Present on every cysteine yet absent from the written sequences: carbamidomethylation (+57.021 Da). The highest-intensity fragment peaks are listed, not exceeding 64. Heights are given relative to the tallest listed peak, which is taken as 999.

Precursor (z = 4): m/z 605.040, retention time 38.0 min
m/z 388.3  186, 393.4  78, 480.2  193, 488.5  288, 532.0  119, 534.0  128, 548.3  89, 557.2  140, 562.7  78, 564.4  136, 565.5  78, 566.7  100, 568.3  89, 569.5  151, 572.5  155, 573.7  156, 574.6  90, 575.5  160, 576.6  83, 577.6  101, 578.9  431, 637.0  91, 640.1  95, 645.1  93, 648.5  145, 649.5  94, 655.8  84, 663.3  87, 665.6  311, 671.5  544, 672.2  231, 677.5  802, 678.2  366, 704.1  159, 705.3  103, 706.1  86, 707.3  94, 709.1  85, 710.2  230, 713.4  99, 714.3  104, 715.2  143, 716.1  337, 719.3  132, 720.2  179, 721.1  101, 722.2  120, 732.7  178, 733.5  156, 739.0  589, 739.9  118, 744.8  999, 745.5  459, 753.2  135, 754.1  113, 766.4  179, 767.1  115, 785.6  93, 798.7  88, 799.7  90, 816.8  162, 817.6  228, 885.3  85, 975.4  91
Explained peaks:
548.3	y5
663.3	y6 +D
975.4	y9 +PSK
637.0	y12^2+ +PLS
665.6	y13^2+ +G
716.1	y14^2+ +T
766.4	y15^2+ +T
816.8	y16^2+ +T
744.8	y21^3+
393.4	b7^2+
678.2	b13^2+
388.3	y4 or b4
677.5	y19^3+ or b19^3+
Sequence: GKSDPYHTTTGPLSPSKDCGSPK, almost certain, 99%
Modifications: only the fixed ones | Molecular formula: C102H161N29O37S | Intensity explained: 32% | Bonds covered: 10 of 22 | Protein: Gap junction alpha-1 protein (GJA1, P18246) | Position in protein: 243-265 | Taxon: Bos taurus | Neutral mass: 2416.131 Da | Stretches of unproven order: G1-K2, S3-H7, P12-L13, P15-K17, C19-K23

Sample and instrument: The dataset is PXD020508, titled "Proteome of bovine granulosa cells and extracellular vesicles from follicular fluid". The sample analysed here came from Bos taurus. The sample: material: follicular fluid extracellular vesicles; setting: small antral follicles 3-6 mm; extract: SDS-PAGE 10 bands, in-gel trypsin digest. Proteolysis was carried out with trypsin. Instrument for these spectra: LTQ Orbitrap Velos. Fragment m/z values are accurate only to about 0.5.